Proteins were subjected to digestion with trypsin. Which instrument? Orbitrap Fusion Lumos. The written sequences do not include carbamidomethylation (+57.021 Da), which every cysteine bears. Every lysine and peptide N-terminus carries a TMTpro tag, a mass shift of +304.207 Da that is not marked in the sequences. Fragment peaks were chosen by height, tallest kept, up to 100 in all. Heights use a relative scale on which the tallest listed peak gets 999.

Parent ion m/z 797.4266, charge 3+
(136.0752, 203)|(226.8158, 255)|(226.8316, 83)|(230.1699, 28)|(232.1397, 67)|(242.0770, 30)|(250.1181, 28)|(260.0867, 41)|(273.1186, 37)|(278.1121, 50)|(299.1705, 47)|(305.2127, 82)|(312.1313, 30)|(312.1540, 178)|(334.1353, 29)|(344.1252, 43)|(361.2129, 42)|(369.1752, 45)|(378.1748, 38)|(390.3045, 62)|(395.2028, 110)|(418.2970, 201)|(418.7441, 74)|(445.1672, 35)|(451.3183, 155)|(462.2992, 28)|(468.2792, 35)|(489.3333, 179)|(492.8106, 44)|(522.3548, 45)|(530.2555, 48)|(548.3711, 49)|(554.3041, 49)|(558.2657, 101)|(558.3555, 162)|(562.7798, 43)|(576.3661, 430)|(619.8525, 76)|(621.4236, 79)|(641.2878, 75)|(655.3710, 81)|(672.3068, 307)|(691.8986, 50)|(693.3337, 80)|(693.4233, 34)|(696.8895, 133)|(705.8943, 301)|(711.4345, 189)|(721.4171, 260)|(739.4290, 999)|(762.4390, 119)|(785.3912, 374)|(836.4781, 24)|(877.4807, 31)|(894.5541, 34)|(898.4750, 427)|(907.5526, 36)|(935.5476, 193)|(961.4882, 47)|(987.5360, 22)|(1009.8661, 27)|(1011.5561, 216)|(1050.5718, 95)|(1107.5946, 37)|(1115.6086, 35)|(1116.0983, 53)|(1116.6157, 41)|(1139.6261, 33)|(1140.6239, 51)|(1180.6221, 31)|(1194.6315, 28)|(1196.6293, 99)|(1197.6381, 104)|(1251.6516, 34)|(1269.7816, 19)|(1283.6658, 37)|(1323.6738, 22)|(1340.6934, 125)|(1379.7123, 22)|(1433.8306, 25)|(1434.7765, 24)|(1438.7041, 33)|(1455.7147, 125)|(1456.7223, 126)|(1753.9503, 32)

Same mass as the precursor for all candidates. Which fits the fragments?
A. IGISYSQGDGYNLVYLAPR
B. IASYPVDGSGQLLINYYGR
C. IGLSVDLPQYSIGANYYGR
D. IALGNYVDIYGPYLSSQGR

Choice B (IASYPVDGSGQLLINYYGR). For the b and y ions, the match counts are 1 for A, 23 for B, 5 for C and 3 for D.

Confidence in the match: very strong, 99%
Fragment assignments:
Y immonium	136.0752
y2	232.1397
internal-DGS-H2O	242.0770
internal-NY-CO	250.1181
internal-DGS	260.0867
internal-SGQ	273.1186
internal-NY	278.1121
internal-GQL	299.1705
tag ion	305.2127
internal-PVD	312.1540
internal-PVDG	369.1752
y3-NH3	378.1748
a1	390.3045
y3	395.2028
b1	418.2970
b2	489.3333
a3	548.3711
y4	558.2657
b3-H2O	558.3555
b3	576.3661
y5	672.3068
a4	711.4345
b4-H2O	721.4171
b4	739.4290
y6	785.3912
b5	836.4781
y7	898.4750
a6	907.5526
b6	935.5476
y8	1011.5561
b7	1050.5718
b8	1107.5946
y9	1139.6261
b9	1194.6315
y10	1196.6293
y10+i	1197.6381
b10	1251.6516
y11	1283.6658
y12-NH3	1323.6738
y12	1340.6934
b11	1379.7123
y13-NH3	1438.7041
y13	1455.7147
y13+i	1456.7223